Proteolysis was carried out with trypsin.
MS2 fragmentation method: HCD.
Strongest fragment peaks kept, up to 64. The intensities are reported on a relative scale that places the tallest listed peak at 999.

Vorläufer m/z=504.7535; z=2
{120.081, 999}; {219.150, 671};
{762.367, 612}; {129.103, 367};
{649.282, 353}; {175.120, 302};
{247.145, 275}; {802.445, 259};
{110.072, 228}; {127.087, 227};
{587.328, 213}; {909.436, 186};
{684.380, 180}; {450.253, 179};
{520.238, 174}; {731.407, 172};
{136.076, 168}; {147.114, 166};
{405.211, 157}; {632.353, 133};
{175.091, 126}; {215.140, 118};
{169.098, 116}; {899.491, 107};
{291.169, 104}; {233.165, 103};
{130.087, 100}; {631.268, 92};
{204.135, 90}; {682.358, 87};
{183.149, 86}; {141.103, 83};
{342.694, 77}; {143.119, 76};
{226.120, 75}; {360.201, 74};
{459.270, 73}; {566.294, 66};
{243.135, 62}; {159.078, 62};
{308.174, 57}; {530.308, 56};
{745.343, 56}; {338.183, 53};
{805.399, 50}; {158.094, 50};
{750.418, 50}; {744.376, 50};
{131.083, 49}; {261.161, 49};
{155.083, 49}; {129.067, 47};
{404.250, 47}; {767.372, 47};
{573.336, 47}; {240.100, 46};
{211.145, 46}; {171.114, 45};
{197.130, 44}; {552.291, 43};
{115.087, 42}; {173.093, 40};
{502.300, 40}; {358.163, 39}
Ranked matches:
* VFLEDNSGK (confidence 99%)
Modified residues: none
Elemental formula: C44H69N11O16
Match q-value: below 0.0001
Labelled peaks: 120.08 imm F; 129.10 y1-18; 130.09 y1-17; 147.11 y1; 204.14 y2; 215.14 internal-LE-28; 219.15 a2; 233.17 internal-FL-28; 243.14 internal-LE; 247.15 b2; 261.16 internal-FL; 291.17 y3; 358.16 internal-LED; 405.21 y4; 520.24 y5; 631.27 y6-18; 649.28 y6; 745.34 y7-17; 762.37 y7; 909.44 y8